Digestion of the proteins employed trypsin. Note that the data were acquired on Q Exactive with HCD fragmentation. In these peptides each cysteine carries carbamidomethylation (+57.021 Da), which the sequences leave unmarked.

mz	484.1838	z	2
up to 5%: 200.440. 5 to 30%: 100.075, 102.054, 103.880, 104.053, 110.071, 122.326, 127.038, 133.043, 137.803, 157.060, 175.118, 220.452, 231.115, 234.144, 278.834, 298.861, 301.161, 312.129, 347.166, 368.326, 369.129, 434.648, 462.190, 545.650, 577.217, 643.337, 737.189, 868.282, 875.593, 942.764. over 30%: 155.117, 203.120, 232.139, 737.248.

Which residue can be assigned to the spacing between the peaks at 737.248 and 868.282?
Delta = 131.034; match: methionine (M) (residue mass 131.040).

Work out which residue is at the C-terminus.
R = arginine.

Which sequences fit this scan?
VMCDDN[+0.9840]GR
How sure: firm
Other possibilities: none close

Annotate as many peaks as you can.
104.053 (M immonium), 133.043 (C(cam) immonium), 175.118 (y1), 203.120 (a2), 231.115 (b2), 232.139 (y2), 347.166 (y3), 369.129 (y6++), 434.648 (y7++), 462.190 (y4), 577.217 (y5), 737.248 (y6), 868.282 (y7)

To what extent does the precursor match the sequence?
m/z calculated: 484.1840. Resulting error: -0.5 ppm.

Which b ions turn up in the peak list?
b2.

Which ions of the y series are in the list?
y1, y2, y3, y4, y5, y6 and y7.

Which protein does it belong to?
Polyadenylate-binding protein (Bm7261, A0A1P6CAQ7), residues 335 to 342; the same sequence is also encoded elsewhere (other genes: 2).